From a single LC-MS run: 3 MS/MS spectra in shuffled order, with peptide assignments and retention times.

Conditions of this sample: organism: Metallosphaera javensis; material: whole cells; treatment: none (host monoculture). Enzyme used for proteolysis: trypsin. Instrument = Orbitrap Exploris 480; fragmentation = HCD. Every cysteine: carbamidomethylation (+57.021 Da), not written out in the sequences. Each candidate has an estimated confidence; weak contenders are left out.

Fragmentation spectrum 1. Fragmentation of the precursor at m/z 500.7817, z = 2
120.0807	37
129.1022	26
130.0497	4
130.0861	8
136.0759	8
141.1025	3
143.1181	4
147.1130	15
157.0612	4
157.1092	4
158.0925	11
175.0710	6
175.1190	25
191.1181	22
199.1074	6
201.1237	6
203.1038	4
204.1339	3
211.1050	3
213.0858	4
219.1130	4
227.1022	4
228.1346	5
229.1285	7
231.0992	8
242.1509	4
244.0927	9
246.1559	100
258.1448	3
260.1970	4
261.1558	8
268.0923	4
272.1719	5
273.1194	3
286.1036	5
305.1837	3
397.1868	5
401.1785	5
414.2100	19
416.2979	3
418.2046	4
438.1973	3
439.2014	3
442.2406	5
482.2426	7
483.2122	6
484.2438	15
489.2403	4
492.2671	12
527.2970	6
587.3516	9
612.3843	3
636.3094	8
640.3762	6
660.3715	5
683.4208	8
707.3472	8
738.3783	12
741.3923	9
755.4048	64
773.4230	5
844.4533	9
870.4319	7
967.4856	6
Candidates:
1. RAADLLN(deam)AR (almost certain)
Interpreted peaks: 175.1190 y1+; 246.1559 y2+; 587.3516 y5+; 773.4230 y7+; 844.4533 y8+; 414.2100 b4+; 527.2970 b5+; 640.3762 b6+; 755.4048 b7+; 157.1092 y1-H2O+; 158.0925 y1-NH3+; 229.1285 y2-NH3+; 397.1868 b4-NH3+; 738.3783 b7-NH3+; 612.3843 a6+; 492.2671 precursor-NH3++
Retention time: 25.1 min

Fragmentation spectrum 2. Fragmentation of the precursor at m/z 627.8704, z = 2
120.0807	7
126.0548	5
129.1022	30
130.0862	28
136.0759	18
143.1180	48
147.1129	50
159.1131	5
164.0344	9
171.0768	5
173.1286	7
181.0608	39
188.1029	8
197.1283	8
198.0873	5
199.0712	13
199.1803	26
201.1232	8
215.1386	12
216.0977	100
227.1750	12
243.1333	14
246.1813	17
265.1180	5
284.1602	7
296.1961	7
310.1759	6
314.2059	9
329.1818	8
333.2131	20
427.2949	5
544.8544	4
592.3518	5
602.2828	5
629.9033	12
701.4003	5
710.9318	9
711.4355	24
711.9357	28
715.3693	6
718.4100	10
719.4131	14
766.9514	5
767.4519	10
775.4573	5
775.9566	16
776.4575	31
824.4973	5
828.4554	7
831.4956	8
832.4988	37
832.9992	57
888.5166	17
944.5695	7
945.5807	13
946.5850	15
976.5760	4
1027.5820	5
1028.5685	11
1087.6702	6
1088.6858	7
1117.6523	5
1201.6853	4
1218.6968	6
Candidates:
1. LLSIILYQ(deam)YK (almost certain)
Interpreted peaks: 147.1129 y1+; 310.1759 y2+; 602.2828 y4+; 715.3693 y5+; 828.4554 y6+; 1028.5685 y8+; 227.1750 b2+; 314.2059 b3+; 427.2949 b4+; 945.5807 b8+; 129.1022 y1-H2O+; 130.0862 y1-NH3+; 296.1961 b3-H2O+; 199.1803 a2+; 136.0759 imm(Y); 946.5850 b8+ iso1
Retention time: 65.4 min

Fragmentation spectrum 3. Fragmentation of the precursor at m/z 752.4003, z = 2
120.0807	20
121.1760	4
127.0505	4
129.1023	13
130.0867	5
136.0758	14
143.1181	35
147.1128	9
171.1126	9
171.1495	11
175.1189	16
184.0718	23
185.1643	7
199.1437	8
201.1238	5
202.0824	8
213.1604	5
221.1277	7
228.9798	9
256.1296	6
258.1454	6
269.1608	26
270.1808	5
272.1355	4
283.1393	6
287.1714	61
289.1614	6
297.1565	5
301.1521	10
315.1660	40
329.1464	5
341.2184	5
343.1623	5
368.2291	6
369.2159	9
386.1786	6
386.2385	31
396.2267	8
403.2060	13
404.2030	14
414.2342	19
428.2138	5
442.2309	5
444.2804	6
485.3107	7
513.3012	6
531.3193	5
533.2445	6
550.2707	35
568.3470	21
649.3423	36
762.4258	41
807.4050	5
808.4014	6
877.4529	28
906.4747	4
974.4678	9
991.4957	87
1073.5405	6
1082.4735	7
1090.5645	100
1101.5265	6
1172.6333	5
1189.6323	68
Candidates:
1. GSGIVVNDIVFNNR (almost certain)
Interpreted peaks: 175.1189 y1+; 289.1614 y2+; 403.2060 y3+; 550.2707 y4+; 649.3423 y5+; 762.4258 y6+; 877.4529 y7+; 991.4957 y8+; 1090.5645 y9+; 1189.6323 y10+; 202.0824 b3+; 315.1660 b4+; 414.2342 b5+; 513.3012 b6+; 272.1355 y2-NH3+; 386.1786 y3-NH3+; 533.2445 y4-NH3+; 974.4678 y8-NH3+; 1073.5405 y9-NH3+; 127.0505 b2-H2O+; 184.0718 b3-H2O+; 297.1565 b4-H2O+; 396.2267 b5-H2O+; 287.1714 a4+; 386.2385 a5+; 485.3107 a6+; 143.1181 internal-GI-CO; 171.1126 internal-GI; 171.1495 internal-VV-CO; 185.1643 internal-IV-CO; 199.1437 internal-VV; 213.1604 internal-IV; 258.1454 internal-SGI; 270.1808 internal-GIV; 329.1464 internal-VND; 343.1623 internal-NDI; 428.2138 internal-VVND; 442.2309 internal-VNDI; 120.0807 imm(F)
Retention time: 54.3 min